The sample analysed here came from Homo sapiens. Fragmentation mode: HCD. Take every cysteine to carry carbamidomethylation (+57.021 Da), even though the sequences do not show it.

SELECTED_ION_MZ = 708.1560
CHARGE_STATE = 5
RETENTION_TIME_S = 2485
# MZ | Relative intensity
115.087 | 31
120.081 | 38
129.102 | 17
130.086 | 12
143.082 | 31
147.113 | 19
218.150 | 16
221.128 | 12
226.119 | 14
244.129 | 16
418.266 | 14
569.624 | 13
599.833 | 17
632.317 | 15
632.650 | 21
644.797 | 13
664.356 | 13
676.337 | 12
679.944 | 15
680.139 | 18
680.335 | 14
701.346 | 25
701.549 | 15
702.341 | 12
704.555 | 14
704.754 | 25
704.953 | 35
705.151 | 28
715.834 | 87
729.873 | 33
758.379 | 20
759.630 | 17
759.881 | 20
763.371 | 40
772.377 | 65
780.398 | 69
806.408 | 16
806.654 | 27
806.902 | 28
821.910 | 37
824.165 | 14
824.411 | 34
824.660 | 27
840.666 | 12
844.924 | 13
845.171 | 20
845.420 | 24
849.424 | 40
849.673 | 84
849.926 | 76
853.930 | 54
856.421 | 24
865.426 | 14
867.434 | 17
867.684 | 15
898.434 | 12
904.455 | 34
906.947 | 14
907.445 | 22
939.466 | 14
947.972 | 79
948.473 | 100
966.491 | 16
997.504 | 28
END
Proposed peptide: AATATSHSTASRSNSLVSTFTMEKRGFYESLAK [probable]
Molecular formula: C151H242N44O52S
Calculated mass: 3535.7365 Da
Mass error: +2.0 ppm
Source protein: Pleckstrin homology domain-containing family A member 1 (PLEKHA1, Q9HB21)
Protein positions: 318-350
Taxon: Homo sapiens
Measured neutral mass: 3535.744 Da
Stretches of unproven order: A4-H7, S8-S15, K24-E29, S30-L31
Fragment assignments: 115.087 a2, 120.081 imm(F), 129.102 y1-H2O, 130.086 y1-NH3, 143.082 b2, 147.113 y1, 218.150 y2, 226.119 b3-H2O, 244.129 b3, 418.266 y4, 569.624 y14 3+, 599.833 y10 2+, 632.317 y16 3+, 632.650 y16 3+ 13C, 664.356 y11 2+, 704.555 p-H2O 5+, 704.754 p-NH3 5+, 704.953 p-NH3 5+ 13C, 705.151 p-NH3 5+ 13C2, 715.834 b15 2+, 729.873 y12 2+, 763.371 b16-H2O 2+, 772.377 b16 2+, 780.398 y13 2+, 821.910 b17 2+, 844.924 y14-H2O 2+, 845.420 y14-NH3 2+, 853.930 y14 2+, 856.421 b18-H2O 2+, 865.426 b18 2+, 904.455 y15 2+, 906.947 b19-H2O 2+, 907.445 b19-NH3 2+, 939.466 y16-NH3 2+, 947.972 y16 2+, 948.473 y16 2+ 13C, 966.491 y26 3+, 997.504 y17 2+